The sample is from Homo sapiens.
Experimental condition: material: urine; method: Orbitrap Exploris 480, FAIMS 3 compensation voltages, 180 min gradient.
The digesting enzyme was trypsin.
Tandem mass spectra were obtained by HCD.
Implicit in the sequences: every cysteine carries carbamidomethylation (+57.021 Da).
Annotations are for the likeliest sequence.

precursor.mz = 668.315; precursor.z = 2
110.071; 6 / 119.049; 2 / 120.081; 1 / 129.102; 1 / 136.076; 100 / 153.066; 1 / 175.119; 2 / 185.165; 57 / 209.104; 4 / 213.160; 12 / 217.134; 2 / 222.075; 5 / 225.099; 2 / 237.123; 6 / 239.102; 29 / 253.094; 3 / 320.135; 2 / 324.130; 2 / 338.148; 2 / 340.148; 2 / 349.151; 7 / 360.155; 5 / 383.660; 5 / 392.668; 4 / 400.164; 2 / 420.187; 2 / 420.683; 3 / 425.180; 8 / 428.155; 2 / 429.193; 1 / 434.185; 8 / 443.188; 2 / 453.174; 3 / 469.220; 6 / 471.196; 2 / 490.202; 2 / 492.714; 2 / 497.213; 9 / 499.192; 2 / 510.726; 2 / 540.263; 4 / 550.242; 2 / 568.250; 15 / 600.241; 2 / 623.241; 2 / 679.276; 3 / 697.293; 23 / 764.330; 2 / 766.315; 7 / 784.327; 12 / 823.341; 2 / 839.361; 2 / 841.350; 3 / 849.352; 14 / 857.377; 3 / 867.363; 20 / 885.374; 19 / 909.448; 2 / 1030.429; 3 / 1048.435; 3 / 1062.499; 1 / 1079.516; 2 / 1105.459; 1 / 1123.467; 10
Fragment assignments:
239.102 y2
340.148 y3
764.330 y7
1123.467 y10
213.160 b2
909.448 b8
1105.459 y10-H2O
1079.516 b10-H2O
540.263 b10-H2O^2+
185.165 a2
209.104 internal-HA
225.099 internal-DH-CO
253.094 internal-DH
320.135 internal-HAE-H2O
324.130 internal-DHA
338.148 internal-HAE
360.155 internal-PFD
400.164 internal-FDH
425.180 internal-HAES
453.174 internal-DHAE
471.196 internal-FDHA
497.213 internal-PFDH
568.250 internal-PFDHA
697.293 internal-PFDHAE
110.071 imm. H
120.081 imm. F
136.076 imm. Y
What it could be: {"LVPFDHAESTYG": 0.55, "anything else": 0.45}